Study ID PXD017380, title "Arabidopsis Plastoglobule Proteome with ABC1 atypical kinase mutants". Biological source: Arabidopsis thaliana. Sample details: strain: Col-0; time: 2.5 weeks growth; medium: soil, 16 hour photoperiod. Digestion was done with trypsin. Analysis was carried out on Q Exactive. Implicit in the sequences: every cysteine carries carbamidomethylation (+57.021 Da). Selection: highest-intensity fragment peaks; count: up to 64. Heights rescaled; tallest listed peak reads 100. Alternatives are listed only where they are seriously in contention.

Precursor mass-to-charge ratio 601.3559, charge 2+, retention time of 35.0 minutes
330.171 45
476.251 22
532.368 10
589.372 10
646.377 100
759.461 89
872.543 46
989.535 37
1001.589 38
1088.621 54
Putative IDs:
1. LSELLGIEVTK 99%
Chemical formula: C54H96N12O18
Calculated mass: 1200.6966 Da
Precursor mass error: +0.6 ppm
Share of listed intensity explained: 73%
Protein's organism: Arabidopsis thaliana
Precursor neutral mass: 1200.697 Da
Annotated peaks: {"646.377": "y6", "759.461": "y7", "872.543": "y8", "1001.589": "y9", "1088.621": "y10"}